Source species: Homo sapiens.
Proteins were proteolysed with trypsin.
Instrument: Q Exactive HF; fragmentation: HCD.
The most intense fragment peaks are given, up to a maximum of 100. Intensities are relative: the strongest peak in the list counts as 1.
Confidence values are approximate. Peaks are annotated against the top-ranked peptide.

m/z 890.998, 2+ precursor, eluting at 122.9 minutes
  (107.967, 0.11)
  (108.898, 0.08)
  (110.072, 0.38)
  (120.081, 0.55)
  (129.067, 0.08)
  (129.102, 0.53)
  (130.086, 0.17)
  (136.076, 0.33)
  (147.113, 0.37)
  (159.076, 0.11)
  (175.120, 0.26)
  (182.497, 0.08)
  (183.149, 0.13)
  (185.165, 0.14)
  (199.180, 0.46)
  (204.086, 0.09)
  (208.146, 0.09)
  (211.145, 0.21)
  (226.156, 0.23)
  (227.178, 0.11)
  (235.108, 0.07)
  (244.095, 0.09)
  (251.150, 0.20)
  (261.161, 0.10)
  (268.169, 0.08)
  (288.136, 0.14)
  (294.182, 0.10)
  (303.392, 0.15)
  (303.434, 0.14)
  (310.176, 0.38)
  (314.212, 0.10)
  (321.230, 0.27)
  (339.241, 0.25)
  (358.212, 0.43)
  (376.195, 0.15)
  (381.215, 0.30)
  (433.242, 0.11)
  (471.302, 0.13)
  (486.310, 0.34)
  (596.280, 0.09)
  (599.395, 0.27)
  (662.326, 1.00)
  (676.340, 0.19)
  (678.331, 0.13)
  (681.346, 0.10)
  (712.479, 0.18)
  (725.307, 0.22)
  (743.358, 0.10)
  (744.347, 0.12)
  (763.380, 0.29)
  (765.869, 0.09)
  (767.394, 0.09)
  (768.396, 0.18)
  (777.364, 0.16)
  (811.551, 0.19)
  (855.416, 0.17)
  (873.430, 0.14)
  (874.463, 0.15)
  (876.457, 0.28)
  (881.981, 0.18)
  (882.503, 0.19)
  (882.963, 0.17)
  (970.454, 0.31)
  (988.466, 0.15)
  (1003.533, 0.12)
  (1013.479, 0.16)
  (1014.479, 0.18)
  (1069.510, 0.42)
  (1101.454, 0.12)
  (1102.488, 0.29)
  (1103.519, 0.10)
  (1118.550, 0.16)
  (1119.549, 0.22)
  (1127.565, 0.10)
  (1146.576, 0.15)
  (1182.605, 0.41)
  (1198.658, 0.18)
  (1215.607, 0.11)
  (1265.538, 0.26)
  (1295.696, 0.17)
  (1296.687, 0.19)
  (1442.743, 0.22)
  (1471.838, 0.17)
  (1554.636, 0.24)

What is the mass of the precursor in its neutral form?
1779.981 Da, calculated as (m/z − 1.00728) × 2.

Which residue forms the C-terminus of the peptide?
K (lysine).

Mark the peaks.
120.081 [Imm-F], 129.102 [y1-H2O], 130.086 [y1-NH3], 136.076 [Imm-Y], 147.113 [y1], 208.146 [b2-H2O], 226.156 [b2], 310.176 [y2], 321.230 [b3-H2O], 339.241 [b3], 358.212 [int(PLF)], 381.215 [y3], 471.302 [int(PLFI)], 486.310 [b4], 599.395 [b5], 681.346 [y6], 712.479 [b6], 768.396 [y7], 811.551 [b7], 855.416 [y8], 881.981 [prec-H2O++], 970.454 [y9], 1069.510 [y10], 1182.605 [y11], 1295.696 [y12], 1442.743 [y13], 1471.838 [b14]

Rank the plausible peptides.
KPLFIIVDSSNSVAYK
Estimated probability: 0.99

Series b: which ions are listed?
b2, b3, b4, b5, b6, b7 and b14.